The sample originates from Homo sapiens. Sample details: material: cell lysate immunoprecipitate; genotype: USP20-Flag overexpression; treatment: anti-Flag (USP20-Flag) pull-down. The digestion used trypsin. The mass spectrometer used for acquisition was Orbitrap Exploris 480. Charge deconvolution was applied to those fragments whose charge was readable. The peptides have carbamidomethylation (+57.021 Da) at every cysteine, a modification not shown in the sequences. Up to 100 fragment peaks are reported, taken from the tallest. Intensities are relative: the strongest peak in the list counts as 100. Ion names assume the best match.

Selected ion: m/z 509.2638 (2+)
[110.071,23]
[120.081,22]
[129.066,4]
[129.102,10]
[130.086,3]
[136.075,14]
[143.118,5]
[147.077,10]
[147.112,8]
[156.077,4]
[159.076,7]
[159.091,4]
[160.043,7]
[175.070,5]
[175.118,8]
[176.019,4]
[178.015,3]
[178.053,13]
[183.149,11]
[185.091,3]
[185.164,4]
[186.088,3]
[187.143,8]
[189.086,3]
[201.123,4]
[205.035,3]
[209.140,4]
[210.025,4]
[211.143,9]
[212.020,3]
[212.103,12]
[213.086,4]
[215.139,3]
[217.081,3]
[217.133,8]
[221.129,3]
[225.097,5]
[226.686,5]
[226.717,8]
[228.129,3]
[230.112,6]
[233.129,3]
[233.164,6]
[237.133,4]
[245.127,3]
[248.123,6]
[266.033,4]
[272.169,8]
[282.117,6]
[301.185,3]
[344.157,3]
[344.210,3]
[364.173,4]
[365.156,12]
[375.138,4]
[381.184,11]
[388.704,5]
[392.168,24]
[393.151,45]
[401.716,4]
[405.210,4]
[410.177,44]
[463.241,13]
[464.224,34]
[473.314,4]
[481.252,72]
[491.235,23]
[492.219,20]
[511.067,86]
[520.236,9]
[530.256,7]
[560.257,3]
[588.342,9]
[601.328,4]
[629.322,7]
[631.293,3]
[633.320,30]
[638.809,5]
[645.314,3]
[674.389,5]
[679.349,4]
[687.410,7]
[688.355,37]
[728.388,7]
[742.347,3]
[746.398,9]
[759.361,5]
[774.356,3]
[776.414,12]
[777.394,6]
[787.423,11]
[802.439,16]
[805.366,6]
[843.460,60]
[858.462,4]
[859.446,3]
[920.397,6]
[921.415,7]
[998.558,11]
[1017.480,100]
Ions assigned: 175.118 -> y(1) +R | 405.210 -> y(3) +TE | 520.236 -> y(4) +D | 633.320 -> y(5) +I | 746.398 -> y(6) +L | 843.460 -> y(7) +P | 175.070 -> b(2) +SS | 728.388 -> y(6)-H2O | 147.077 -> a(2)
Proposed peptides:
#1 SSPLIDTER [0.80]
Measured neutral mass: 1016.513 Da